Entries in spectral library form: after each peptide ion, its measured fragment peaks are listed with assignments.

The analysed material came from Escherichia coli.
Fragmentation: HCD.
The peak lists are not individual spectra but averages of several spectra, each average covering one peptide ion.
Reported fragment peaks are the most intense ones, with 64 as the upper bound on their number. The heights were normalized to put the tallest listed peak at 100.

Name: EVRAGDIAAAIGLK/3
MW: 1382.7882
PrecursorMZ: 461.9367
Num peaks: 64
101.072 3
102.055 3 a1
110.072 24
115.087 13 int AA-CO
116.071 5
120.081 10
129.102 16 y1-H2O
130.087 8 y1-NH3
136.076 12
143.081 12 int AA
143.118 4
147.113 20 y1
149.045 4
157.134 6
167.055 6
175.119 5
183.113 3
183.150 6
187.108 11
197.129 3
201.124 6 a2
211.144 6
214.119 5 int AAA
223.156 21
229.155 3
242.150 10 int AIG
244.130 3
251.150 49
260.197 9 y2
271.141 3
305.651 3 b6-H2O++
313.187 14 int AAIG
317.219 34 y3
319.214 4
327.240 4
339.192 3
341.018 10
348.199 6
357.201 12
359.029 89
385.216 3 b3
397.181 5
398.276 5
401.287 11
426.272 3
429.089 41
430.303 24 y4
433.292 5
438.246 3 b4-H2O
445.120 5
495.268 9 b5-H2O
501.340 33 y5
556.321 4
572.377 57 y6
610.295 55 b6-H2O
628.305 100 b6
643.414 36 y7
699.342 3
723.379 15 b7-H2O
741.390 32 b7
784.431 3 a8
794.416 6 b8-H2O
812.427 11 b8
883.465 2 b9
Certainty: 99%